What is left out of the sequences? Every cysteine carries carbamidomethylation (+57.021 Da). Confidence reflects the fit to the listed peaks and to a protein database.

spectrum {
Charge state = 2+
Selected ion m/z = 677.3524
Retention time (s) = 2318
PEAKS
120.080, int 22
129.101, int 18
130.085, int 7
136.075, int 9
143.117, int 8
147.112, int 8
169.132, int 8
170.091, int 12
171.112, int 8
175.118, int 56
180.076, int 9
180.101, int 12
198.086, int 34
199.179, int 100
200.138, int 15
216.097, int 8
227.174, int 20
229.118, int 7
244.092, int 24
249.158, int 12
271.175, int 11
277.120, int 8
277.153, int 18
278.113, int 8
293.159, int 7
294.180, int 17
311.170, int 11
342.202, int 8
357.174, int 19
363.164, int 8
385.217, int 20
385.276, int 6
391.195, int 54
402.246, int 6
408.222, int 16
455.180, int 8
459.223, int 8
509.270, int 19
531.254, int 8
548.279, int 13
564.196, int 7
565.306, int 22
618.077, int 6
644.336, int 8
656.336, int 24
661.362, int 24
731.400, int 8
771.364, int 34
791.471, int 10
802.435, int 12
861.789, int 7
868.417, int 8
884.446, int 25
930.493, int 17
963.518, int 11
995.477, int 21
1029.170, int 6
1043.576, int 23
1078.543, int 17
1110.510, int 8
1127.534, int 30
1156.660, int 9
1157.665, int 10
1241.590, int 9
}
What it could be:
#1 IIDQLDFTNFK (99%)
Chemical formula: C63H96N14O19
Calculated monoisotopic mass: 1352.6976 Da
Error: -5.4 ppm
Explained intensity: 54%
Backbone bonds with an ion: 9 of 10
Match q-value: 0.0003
Source protein: Peptidase family S66 (Fjoh_4459, A5FBG4)
Protein's organism: Flavobacterium johnsoniae
Neutral mass: 1352.690 Da
Peak annotations: 147.112 y1 +K, 294.180 y2 +F, 408.222 y3 +N, 509.270 y4 +T, 656.336 y5 +F, 771.364 y6 +D, 884.446 y7 +L, 1127.534 y9 +DQ, 227.174 b2 +II, 342.202 b3 +D, 129.101 y1-H2O, 130.085 y1-NH3, 277.153 y2-NH3, 391.195 y3-NH3, 995.477 y8-NH3, 1110.510 y9-NH3, 199.179 a2, 198.086 internal-TN-H2O, 216.097 internal-TN, 229.118 internal-ID, 244.092 internal-DQ, 357.174 internal-IDQ, 363.164 internal-FTN, 120.080 imm. F

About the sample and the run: In terms of species, the sample is from Flavobacterium johnsoniae UW101. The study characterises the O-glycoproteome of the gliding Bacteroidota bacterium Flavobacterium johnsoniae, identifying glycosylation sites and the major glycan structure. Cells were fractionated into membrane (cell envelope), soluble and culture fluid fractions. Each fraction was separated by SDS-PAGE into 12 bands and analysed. Sample details: strain: UW101; material: soluble fraction; extract: SDS-PAGE gel bands, trypsin digest. Digest: trypsin. Acquisition was done on Orbitrap Fusion Lumos.